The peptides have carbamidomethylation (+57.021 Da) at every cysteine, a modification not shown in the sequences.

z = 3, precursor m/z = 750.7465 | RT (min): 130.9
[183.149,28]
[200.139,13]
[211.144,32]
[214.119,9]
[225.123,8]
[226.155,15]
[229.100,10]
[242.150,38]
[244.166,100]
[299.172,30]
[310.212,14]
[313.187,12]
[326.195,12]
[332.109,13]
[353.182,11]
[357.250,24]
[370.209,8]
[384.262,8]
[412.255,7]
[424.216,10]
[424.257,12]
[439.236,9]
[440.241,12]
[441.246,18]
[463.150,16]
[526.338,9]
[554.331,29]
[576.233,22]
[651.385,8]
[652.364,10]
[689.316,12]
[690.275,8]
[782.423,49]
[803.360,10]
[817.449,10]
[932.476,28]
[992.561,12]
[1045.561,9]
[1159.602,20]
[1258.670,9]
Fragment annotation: 244.17 = y2, 357.25 = y3, 817.45 = y7, 932.48 = y8, 1045.56 = y9, 1159.60 = y10, 1258.67 = y11, 242.15 = b2, 299.17 = b3, 412.26 = b4, 554.33 = b6, 651.39 = b7, 782.42 = b8, 992.56 = b10, 226.16 = y2-H2O, 225.12 = b2-NH3, 384.26 = a4, 526.34 = a6, 183.15 = int(PL-CO), 211.14 = int(PL), 214.12 = int(VN), 229.10 = int(PM), 310.21 = int(PLV), 313.19 = int(GIAA), 332.11 = int(DTD), 370.21 = int(QGIA), 424.26 = int(PLVN), 439.24 = int(PMPL), 463.15 = int(DTDM), 652.36 = int(PLVNID)
Best candidate: IQGIAAPMPLVNIDTDMIIPK
ID confidence: 99%
Formula: C101H172N24O29S2; Calculated mass: 2249.2163 Da; Share of listed intensity explained: 82%; Backbone bonds with an ion: 13 of 20; Protein's organism: Ruegeria pomeroyi; Residues the ladder does not order: I1-Q2, P9-L10, T15-I18, P20-K21

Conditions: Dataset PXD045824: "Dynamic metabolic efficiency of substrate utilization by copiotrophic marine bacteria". Species listed for the study: Alteromonas macleodii and Ruegeria pomeroyi DSS-3. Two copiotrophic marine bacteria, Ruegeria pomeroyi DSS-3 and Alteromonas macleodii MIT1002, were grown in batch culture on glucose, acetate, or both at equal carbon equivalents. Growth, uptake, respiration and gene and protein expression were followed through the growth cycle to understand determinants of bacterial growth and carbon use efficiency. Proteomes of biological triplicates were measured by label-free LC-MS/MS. Enzyme: trypsin. Analysis was carried out on Orbitrap Fusion.